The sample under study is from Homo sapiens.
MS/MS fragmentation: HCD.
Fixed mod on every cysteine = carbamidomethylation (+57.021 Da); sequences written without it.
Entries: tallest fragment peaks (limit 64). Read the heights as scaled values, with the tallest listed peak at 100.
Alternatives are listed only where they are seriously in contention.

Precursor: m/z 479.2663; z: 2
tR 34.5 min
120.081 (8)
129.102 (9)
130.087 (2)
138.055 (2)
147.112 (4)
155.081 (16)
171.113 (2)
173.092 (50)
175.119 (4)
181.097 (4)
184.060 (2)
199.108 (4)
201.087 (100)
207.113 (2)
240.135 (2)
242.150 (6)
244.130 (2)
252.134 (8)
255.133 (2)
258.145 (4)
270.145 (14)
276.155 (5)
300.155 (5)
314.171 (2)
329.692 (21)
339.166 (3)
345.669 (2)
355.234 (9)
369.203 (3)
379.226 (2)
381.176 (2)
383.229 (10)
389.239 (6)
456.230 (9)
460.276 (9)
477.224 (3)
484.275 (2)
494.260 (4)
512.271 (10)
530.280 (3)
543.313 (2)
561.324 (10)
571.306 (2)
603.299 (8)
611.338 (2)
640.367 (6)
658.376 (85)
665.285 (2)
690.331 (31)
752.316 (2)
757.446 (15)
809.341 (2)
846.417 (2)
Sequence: AEVPTALEK
Confidence: very high, 99%
Next best: nothing close
Formula: C42H72N10O15
Monoisotopic mass: 956.5179 Da
Intensity explained: 74%
Precursor neutral mass: 956.518 Da
Stretches of unproven order: A1-E2
Labelled peaks: y(1) (147.112) | y(2) (276.155) | y(3) (389.239) | y(4) (460.276) | y(5) (561.324) | y(6) (658.376) | y(6)²⁺ (329.692) | y(7) (757.446) | y(7)²⁺ (379.226) | b(2) (201.087) | b(3) (300.155) | y(1)-H2O (129.102) | y(1)-NH3 (130.087) | y(2)-H2O (258.145) | y(5)-H2O (543.313) | y(6)-H2O (640.367) | a(2) (173.092) | internal-PT-CO (171.113) | internal-PT-H2O (181.097) | internal-PT (199.108) | internal-PTA-H2O (252.134) | internal-PTA (270.145) | internal-ALE (314.171) | internal-PTAL (383.229) | internal-PTALE (512.271)